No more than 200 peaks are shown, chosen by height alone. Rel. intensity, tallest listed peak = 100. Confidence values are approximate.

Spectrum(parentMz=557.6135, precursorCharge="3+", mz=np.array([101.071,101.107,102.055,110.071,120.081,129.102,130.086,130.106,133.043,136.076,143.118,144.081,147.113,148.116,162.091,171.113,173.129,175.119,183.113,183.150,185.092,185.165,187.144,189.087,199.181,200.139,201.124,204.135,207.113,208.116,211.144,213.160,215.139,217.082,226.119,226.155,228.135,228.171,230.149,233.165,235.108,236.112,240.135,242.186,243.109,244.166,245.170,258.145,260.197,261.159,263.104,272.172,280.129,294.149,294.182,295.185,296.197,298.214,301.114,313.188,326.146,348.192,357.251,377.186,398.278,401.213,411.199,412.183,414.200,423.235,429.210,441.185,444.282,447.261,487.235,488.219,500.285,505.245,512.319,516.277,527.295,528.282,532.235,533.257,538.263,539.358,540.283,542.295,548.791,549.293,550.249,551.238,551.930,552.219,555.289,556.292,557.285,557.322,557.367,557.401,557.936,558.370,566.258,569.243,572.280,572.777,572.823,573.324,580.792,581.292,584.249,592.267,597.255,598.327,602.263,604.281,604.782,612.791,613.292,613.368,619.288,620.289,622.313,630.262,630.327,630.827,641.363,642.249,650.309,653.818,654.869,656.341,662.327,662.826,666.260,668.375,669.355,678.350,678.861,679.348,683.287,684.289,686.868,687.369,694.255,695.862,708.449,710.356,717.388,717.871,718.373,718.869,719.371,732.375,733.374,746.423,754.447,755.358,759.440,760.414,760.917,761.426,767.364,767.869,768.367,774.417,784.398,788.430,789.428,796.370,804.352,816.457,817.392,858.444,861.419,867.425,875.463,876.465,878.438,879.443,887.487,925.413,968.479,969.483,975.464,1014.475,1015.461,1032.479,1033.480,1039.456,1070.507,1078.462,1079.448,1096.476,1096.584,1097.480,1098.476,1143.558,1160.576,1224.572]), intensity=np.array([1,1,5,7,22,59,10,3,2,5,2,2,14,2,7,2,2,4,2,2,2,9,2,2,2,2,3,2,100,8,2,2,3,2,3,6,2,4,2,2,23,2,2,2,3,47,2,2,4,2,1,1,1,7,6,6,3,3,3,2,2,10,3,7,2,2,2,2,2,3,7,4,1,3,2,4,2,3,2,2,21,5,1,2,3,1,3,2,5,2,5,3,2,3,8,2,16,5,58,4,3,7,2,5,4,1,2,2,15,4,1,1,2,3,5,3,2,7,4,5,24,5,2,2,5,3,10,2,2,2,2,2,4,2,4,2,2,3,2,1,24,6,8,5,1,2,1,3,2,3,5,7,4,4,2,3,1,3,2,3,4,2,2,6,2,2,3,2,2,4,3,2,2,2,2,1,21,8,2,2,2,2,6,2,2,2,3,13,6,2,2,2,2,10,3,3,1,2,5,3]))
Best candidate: SFLVKGNEINQM[+15.9949]M[+15.9949]K
Confidence: 0.99
Mods: oxidation on M12 and oxidation on M13
Formula: C71H119N19O23S2
Bonds covered: 12 of 13
Ion assignments: 207.113 = a2 | 129.102 = y1-H2O | 683.287 = y5 | 619.288 = y5-CH4SO | 235.108 = b2 | 120.081 = imm(F) | 875.463 = b8 | 580.792 = y10-CH4SO^2 | 147.113 = y1 | 1032.479 = y9-CH4SO | 1096.476 = y9 | 348.192 = b3 | 130.086 = y1-NH3 | 876.465 = b8+i | 208.116 = a2+i | 686.868 = y12-CH4SO^2 | 718.869 = y12^2 | 429.210 = int. KGNE | 612.791 = y10^2 | 294.149 = y2 | 377.186 = y3-CH4SO | 1033.480 = y9-CH4SO+i | 684.289 = y5+i | 687.369 = y12-CH4SO^2+i | 569.243 = y4 | 630.327 = y11-CH4SO^2 | 620.289 = y5-CH4SO+i | 1160.576 = y10-CH4SO | 102.055 = imm(E) | 719.371 = y12^2+i | 613.292 = y10^2+i | 581.292 = y10-CH4SO^2+i | 796.370 = y6 | 666.260 = y5-NH3 | 441.185 = y3 | 732.375 = y6-CH4SO | 662.327 = y11^2 | 130.106 = y1-H2O+i | 604.281 = y10-NH3^2 | 552.219 = y4-NH3 | 505.245 = y4-CH4SO | 746.423 = b7 | 710.356 = y12-NH3^2 | 551.238 = y4-H2O | 630.827 = y11-CH4SO^2+i | 1097.480 = y9+i | 301.114 = int. GNE | 447.261 = b4 | 1224.572 = y10 | 604.782 = y10-NH3^2+i | 733.374 = y6-CH4SO+i | 230.149 = y2-CH4SO | 236.112 = b2+i | 662.826 = y11^2+i | 1039.456 = y8 | 1079.448 = y9-NH3 | 858.444 = b8-NH3 | 975.464 = y8-CH4SO | 1078.462 = y9-H2O | 148.116 = y1+i | 398.278 = int. LVKG | 925.413 = y7 | 414.200 = int. GNEI | 861.419 = y7-CH4SO | 1098.476 = y9+2i | 101.107 = imm(K) | 101.071 = imm(Q)

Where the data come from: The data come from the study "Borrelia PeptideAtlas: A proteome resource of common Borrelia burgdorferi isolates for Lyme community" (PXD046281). Taxon: Borreliella burgdorferi. Conditions of this sample: run type: fraction series; strain: B31-5A4; extract: total proteome, high pH reversed-phase fractionation; fraction: fraction 11.